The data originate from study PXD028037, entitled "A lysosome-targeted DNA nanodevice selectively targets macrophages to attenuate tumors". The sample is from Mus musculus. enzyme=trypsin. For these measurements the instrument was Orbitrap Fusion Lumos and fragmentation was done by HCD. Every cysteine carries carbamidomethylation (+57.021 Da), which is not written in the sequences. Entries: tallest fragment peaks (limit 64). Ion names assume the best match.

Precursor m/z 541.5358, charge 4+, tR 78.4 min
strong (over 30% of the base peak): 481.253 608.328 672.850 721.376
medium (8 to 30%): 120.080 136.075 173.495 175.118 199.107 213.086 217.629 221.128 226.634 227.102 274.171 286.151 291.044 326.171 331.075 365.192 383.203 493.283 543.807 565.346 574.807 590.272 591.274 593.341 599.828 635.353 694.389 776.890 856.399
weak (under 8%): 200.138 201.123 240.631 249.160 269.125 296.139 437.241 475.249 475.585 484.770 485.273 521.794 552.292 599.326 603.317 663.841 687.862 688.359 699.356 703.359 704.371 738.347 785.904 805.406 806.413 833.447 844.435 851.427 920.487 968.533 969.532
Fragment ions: 175.118 (y1), 635.353 (y5), 493.283 (y8(2+)), 543.807 (y9(2+)), 608.328 (y10(2+)), 672.850 (y11(2+)), 721.376 (y12(2+)), 481.253 (y12(3+)), 785.904 (y13(2+)), 286.151 (b2), 383.203 (b3), 240.631 (b4(2+)), 593.341 (b5), 968.533 (y8-NH3), 484.770 (y8-NH3(2+)), 599.326 (y10-H2O(2+)), 663.841 (y11-H2O(2+)), 776.890 (y13-H2O(2+)), 269.125 (b2-NH3), 365.192 (b3-H2O), 704.371 (b6-H2O), 565.346 (a5), 199.107 (internal TP), 201.123 (internal SL), 227.102 (internal EP), 437.241 (internal PPIE), 136.075 (Imm-Y), 485.273 (y8-NH3(2+) iso1), 599.828 (y10-H2O(2+) iso1), 969.532 (y8-NH3 iso1)
Putative peptide: ERPPIEPEETPPRPSLYR (99%)
PTMs: none; Elemental formula: C96H151N27O30; Calculated mass: 2162.1120 Da; Matched intensity: 60%; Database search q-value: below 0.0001; From protein: Acylglycerol kinase, mitochondrial (Agk, Q9ESW4); Protein's organism: Mus musculus; Precursor neutral mass: 2162.114 Da